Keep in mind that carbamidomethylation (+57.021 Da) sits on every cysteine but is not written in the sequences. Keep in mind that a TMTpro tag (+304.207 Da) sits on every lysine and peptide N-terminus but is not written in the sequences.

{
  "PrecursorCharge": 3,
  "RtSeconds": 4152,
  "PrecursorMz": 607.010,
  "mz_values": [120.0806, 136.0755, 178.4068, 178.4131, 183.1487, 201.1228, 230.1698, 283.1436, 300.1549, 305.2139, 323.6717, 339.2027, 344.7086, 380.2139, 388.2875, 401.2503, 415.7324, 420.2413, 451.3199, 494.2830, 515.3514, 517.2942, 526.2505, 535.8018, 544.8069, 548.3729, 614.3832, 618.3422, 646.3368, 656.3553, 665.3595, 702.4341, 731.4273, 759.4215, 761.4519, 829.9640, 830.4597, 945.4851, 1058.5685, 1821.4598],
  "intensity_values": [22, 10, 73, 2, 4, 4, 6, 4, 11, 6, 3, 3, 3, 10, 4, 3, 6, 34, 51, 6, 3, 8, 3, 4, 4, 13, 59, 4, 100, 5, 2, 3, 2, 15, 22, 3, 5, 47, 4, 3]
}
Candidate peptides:
- DPEIADLFYK, secure
Modified residues: only the fixed ones; Molecular formula: C73[13C]14H133N13[15N]4O24; Source protein: Serine/threonine-protein kinase TAO3 (TAOK3, Q9H2K8); Protein positions: 8-17; Observed mass: 1818.008 Da; Order not fixed by the main ion series: none
Matched peaks: b3 at 646.3368, y2 at 614.3832, y1 at 451.3199, b6 at 945.4851, b1 at 420.2413, imm. F at 120.0806, y3 at 761.4519, b4 at 759.4215, internal IAD at 300.1549, imm. Y at 136.0755, b2 at 517.2942, whole tag at 305.2139, b5 at 830.4597, b7 at 1058.5685, a3 at 618.3422, internal PEIAD at 526.2505, a4 at 731.4273

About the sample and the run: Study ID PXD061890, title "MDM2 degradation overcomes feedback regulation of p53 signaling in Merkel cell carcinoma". Sample species: Homo sapiens. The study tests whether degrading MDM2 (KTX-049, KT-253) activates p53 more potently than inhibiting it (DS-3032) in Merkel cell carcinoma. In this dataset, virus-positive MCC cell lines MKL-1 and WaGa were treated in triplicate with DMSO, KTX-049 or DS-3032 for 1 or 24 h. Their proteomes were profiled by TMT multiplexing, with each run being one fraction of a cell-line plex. Protein cleavage by trypsin. Instrument = Orbitrap Fusion Lumos; fragmentation = HCD.